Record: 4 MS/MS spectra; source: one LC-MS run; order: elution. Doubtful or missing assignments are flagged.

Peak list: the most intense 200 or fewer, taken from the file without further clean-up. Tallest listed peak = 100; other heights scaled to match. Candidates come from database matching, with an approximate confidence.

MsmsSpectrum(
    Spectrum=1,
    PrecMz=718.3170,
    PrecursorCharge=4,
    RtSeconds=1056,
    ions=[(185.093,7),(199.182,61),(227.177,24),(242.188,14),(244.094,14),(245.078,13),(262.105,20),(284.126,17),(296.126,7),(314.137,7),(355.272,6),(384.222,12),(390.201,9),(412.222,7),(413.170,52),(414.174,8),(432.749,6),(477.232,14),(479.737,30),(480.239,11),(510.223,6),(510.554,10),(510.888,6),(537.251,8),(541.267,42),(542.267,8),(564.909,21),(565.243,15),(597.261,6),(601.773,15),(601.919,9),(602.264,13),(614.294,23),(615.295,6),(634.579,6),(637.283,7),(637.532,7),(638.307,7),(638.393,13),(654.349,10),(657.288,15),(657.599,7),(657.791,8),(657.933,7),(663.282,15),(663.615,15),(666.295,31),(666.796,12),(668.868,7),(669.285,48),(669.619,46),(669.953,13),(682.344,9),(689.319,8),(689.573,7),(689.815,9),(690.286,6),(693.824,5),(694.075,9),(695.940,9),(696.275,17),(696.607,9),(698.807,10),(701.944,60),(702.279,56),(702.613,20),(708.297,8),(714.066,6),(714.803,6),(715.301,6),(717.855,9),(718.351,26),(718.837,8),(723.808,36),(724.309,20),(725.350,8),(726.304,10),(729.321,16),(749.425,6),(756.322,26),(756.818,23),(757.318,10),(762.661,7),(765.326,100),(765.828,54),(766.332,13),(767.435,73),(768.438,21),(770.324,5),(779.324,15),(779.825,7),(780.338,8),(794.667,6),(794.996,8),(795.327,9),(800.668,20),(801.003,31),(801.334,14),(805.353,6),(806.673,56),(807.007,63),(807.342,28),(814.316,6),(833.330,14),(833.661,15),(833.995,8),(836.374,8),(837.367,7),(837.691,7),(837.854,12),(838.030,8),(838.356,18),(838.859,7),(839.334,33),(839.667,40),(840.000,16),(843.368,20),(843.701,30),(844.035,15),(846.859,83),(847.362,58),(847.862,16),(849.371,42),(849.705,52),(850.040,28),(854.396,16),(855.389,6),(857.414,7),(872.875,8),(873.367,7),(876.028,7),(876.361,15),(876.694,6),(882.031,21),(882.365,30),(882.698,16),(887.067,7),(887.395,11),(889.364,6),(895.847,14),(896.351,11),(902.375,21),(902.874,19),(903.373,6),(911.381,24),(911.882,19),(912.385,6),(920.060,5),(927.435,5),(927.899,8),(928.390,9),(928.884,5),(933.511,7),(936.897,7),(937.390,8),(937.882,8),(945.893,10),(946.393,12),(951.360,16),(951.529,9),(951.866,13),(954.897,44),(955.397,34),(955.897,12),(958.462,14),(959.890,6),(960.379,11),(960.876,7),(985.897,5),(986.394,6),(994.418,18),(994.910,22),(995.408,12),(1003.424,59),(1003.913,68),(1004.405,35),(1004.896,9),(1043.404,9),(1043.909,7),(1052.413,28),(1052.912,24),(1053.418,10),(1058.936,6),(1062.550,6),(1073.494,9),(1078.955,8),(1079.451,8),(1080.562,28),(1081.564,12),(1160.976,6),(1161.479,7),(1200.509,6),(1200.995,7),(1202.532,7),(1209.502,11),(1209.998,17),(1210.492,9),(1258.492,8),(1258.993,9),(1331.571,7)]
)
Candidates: {"LLKPGEEPSEYT(ph)DEEDTKDHSKQD": 0.99}
Molecular formula: C117H181N30O52P
Order not shown by the fragments: P4-E6, Q23-D24
Fragment matches: 262.11 y2 | 390.20 y3 | 477.23 y4 | 614.29 y5 | 729.32 y6 | 857.41 y7 | 958.46 y8 | 479.74 y8^2 | 1073.49 y9 | 537.25 y9^2 | 1202.53 y10 | 601.77 y10^2 | 1331.57 y11 | 666.30 y11^2 | 723.81 y12^2 | 814.32 y13^2 | 895.85 y14^2 | 960.38 y15^2 | 1052.41 y17^2 | 701.94 y17^3 | 1258.49 y21^2 | 839.33 y21^3 | 882.03 y22^3 | 227.18 b2 | 355.27 b3 | 638.39 b6 | 767.44 b7 | 384.22 b7^2 | 432.75 b8^2 | 951.53 b9 | 1080.56 b10 | 244.09 y2-H2O | 245.08 y2-NH3 | 597.26 y5-NH3 | 657.29 y11-H2O^2 | 714.80 y12-H2O^2 | 765.33 y13-H3PO4^2 | 846.86 y14-H3PO4^2 | 911.38 y15-H3PO4^2 | 951.36 y15-H2O^2 | 954.90 y16-H3PO4^2 | 1003.42 y17-H3PO4^2 | 1043.40 y17-H2O^2 | 1160.98 y20-H3PO4^2 | 1209.50 y21-H3PO4^2 | 749.43 b7-H2O | 933.51 b9-H2O | 1062.55 b10-H2O | 199.18 a2 | 693.82 precursor-H3PO4^4 | 714.07 precursor-NH3^4 | 185.09 internal PS | 242.19 internal LK | 284.13 internal PGE | 296.13 internal EPS-H2O | 314.14 internal EPS | 412.22 internal KPGE | 413.17 internal PGEE | 510.22 internal PGEEP | 414.17 internal PGEE+i | 480.24 y8^2+i | 615.30 y5+i | 657.79 y11-H2O^2+i | 666.80 y11^2+i | 694.08 precursor-H3PO4^4+i | 702.28 y17^3+i | 702.61 y17^3+2i | 715.30 y12-H2O^2+i | 724.31 y12^2+i | 765.83 y13-H3PO4^2+i | 766.33 y13-H3PO4^2+2i | 768.44 b7+i | 839.67 y21^3+i | 840.00 y21^3+2i | 847.36 y14-H3PO4^2+i | 847.86 y14-H3PO4^2+2i | 882.37 y22^3+i | 882.70 y22^3+2i | 896.35 y14^2+i | 911.88 y15-H3PO4^2+i | 912.39 y15-H3PO4^2+2i | 951.87 y15-H2O^2+i | 955.40 y16-H3PO4^2+i | 955.90 y16-H3PO4^2+2i | 960.88 y15^2+i | 1043.91 y17-H2O^2+i | 1052.91 y17^2+i | 1053.42 y17^2+2i | 1081.56 b10+i | 1161.48 y20-H3PO4^2+i | 1210.00 y21-H3PO4^2+i | 1210.49 y21-H3PO4^2+2i | 1258.99 y21^2+i

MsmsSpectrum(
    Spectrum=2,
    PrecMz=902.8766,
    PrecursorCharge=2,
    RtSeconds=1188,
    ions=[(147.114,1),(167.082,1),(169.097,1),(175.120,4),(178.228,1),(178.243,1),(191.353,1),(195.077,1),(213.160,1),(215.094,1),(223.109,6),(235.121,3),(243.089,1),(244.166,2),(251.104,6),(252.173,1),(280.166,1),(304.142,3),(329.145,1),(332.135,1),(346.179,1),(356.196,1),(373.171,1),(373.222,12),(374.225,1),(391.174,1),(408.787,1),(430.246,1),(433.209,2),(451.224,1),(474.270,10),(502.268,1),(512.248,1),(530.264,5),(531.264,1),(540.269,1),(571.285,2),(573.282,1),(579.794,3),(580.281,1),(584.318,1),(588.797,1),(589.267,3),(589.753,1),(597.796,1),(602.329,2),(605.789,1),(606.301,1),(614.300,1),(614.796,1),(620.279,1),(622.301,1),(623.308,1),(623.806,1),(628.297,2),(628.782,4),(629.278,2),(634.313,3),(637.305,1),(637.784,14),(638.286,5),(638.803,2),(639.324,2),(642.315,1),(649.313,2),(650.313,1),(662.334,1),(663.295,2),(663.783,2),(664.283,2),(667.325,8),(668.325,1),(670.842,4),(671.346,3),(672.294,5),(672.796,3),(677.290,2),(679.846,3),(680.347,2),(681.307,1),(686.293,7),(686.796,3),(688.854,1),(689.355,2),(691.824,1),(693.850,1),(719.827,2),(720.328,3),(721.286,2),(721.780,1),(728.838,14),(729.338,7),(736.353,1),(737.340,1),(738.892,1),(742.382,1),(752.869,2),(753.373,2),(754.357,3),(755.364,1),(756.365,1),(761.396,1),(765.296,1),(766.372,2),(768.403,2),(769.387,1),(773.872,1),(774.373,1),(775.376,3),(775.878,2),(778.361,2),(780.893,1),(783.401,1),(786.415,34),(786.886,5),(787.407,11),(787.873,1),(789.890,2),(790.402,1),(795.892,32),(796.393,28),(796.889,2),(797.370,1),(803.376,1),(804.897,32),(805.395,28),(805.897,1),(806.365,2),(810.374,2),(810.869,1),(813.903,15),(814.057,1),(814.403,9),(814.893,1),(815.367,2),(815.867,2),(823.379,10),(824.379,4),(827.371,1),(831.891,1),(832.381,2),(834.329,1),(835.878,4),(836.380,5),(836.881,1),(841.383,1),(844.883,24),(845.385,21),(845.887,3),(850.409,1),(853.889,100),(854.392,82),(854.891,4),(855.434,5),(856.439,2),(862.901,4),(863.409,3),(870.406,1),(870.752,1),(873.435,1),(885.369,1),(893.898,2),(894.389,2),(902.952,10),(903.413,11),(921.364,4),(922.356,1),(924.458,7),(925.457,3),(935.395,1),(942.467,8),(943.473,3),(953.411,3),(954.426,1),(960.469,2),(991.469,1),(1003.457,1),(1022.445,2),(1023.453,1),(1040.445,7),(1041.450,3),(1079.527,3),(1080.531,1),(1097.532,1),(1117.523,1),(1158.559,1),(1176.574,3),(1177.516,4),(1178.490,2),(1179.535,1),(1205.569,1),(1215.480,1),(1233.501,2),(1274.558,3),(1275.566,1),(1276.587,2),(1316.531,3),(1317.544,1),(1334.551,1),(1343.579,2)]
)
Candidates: {"SYIS(ph)PHSS(ph)PSQTPTR": 0.99}
Molecular formula: C70H111N21O31P2
Order not shown by the fragments: S1-Y2, P13-T14
Fragment matches: 175.12 y1 | 373.22 y3 | 474.27 y4 | 602.33 y5 | 689.36 y6 | 786.42 y7 | 953.41 y8 | 1040.45 y9 | 1177.52 y10 | 1274.56 y11 | 637.78 y11^2 | 721.29 y12^2 | 251.10 b2 | 765.30 b6 | 356.20 y3-NH3 | 584.32 y5-H2O | 768.40 y7-H2O | 769.39 y7-NH3 | 855.43 y8-H3PO4 | 935.40 y8-H2O | 942.47 y9-H3PO4 | 1022.45 y9-H2O | 1079.53 y10-H3PO4 | 540.27 y10-H3PO4^2 | 1176.57 y11-H3PO4 | 588.80 y11-H3PO4^2 | 628.78 y11-H2O^2 | 1343.58 y12-H3PO4 | 672.29 y12-H3PO4^2 | 728.84 y13-H3PO4^2 | 810.37 y14-H3PO4^2 | 346.18 b3-H2O | 433.21 b4-H3PO4 | 530.26 b5-H3PO4 | 667.33 b6-H3PO4 | 754.36 b7-H3PO4 | 834.33 b7-H2O | 1233.50 b11-H3PO4 | 1334.55 b12-H3PO4 | 223.11 a2 | 853.89 precursor-H3PO4^2 | 235.12 internal PH | 374.23 y3+i | 531.26 b5-H3PO4+i | 629.28 y11-H2O^2+i | 638.29 y11^2+i | 668.33 b6-H3PO4+i | 672.80 y12-H3PO4^2+i | 729.34 y13-H3PO4^2+i | 755.36 b7-H3PO4+i | 756.37 b7-H3PO4+2i | 810.87 y14-H3PO4^2+i | 854.39 precursor-H3PO4^2+i | 854.89 precursor-H3PO4^2+2i | 856.44 y8-H3PO4+i | 943.47 y9-H3PO4+i | 1023.45 y9-H2O+i | 1041.45 y9+i | 1080.53 y10-H3PO4+i | 1275.57 y11+i

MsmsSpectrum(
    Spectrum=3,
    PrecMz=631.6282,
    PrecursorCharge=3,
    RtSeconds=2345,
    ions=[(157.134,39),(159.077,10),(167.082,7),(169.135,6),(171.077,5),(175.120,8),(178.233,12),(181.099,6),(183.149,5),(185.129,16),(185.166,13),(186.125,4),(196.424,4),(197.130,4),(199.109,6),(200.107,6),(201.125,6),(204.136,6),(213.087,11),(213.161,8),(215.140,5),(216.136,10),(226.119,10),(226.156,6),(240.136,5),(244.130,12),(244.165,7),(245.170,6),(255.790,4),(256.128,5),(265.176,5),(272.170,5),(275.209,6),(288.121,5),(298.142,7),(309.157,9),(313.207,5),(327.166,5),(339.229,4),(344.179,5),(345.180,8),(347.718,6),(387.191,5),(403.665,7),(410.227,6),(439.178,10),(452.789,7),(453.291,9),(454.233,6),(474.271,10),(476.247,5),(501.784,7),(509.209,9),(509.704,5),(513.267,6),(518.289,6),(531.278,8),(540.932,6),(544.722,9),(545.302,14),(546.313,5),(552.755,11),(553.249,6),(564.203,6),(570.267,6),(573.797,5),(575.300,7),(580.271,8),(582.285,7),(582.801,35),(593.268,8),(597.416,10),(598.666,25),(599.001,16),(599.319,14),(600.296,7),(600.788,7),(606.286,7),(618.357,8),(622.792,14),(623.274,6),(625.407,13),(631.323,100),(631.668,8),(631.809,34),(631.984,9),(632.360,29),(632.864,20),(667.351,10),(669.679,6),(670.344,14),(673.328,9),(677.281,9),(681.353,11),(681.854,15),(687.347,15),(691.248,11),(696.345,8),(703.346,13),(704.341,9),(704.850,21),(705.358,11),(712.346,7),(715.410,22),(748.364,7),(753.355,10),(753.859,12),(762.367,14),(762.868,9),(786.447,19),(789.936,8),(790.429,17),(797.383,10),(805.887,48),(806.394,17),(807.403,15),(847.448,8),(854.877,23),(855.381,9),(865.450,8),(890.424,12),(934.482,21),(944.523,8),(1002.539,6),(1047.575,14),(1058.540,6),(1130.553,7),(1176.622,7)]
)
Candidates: {"ALSDS(ph)YELSTDLQDKK": 0.95}
Molecular formula: C77H126N19O34P
Order not shown by the fragments: A1-L2, S3-D4, T10-L12, Q13-D14
Fragment matches: 275.21 y2 | 518.29 y4 | 847.45 y7 | 934.48 y8 | 1047.58 y9 | 1176.62 y10 | 670.34 y11^2 | 854.88 y14^2 | 185.13 b2 | 387.19 b4 | 704.85 y12-H3PO4^2 | 762.37 y13-H3PO4^2 | 805.89 y14-H3PO4^2 | 157.13 a2 | 244.17 a3 | 705.36 y12-H3PO4^2+i | 762.87 y13-H3PO4^2+i | 806.39 y14-H3PO4^2+i | 855.38 y14^2+i

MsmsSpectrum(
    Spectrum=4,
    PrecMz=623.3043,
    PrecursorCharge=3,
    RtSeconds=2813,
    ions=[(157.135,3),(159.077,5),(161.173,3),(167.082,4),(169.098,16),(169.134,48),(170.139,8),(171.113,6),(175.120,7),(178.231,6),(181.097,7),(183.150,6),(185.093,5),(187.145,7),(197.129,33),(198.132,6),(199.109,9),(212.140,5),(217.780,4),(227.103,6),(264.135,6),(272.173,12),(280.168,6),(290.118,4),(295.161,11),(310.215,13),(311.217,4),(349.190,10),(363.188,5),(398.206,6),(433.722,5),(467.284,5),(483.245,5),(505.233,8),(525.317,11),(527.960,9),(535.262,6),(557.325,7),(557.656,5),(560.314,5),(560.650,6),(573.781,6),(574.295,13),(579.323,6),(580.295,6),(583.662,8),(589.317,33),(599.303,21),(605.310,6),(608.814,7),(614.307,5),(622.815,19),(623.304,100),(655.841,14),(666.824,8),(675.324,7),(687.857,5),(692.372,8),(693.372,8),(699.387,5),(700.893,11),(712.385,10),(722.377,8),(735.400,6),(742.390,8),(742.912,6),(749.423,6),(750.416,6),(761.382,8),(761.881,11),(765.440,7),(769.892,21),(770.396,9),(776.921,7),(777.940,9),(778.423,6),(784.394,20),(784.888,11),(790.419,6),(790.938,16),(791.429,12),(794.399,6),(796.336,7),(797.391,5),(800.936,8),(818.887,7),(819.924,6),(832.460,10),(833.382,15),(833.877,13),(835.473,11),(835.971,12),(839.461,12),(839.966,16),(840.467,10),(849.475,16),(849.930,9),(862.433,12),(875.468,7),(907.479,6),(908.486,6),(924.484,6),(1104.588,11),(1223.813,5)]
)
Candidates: {"SAS(ph)VNKEPIC(cam)LPGIM(ox)R": 0.75, "S(ph)ASVNKEPIC(cam)LPGIM(ox)R": 0.15}
The fragments leave the site open.
Fragment matches, assuming the first: 175.12 y1 | 589.32 y5 | 295.16 y5^2 | 862.43 y7 | 722.38 y12^2 | 159.08 b2 | 796.34 b7 | 525.32 y5-CH4SO | 398.21 b8-H3PO4^2 | 908.49 b9-H3PO4 | 623.30 precursor^3

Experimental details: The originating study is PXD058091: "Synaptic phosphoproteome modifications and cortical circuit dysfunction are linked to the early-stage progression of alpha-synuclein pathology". Organism of origin: Mus musculus. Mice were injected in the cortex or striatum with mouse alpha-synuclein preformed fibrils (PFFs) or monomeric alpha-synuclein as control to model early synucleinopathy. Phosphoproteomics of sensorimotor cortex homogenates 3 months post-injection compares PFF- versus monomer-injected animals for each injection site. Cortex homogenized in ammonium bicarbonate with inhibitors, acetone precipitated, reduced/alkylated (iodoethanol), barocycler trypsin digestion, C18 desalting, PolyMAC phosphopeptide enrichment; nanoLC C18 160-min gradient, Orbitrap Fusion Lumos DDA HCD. Sample conditions: strain: C57; material: sensorimotor cortex homogenate; treatment: alpha-synuclein preformed fibrils; time: 3 months post-injection; extract: phosphopeptide enrichment (PolyMAC). The proteins were cleaved with trypsin. Spectra were recorded on Orbitrap Fusion Lumos using HCD fragmentation.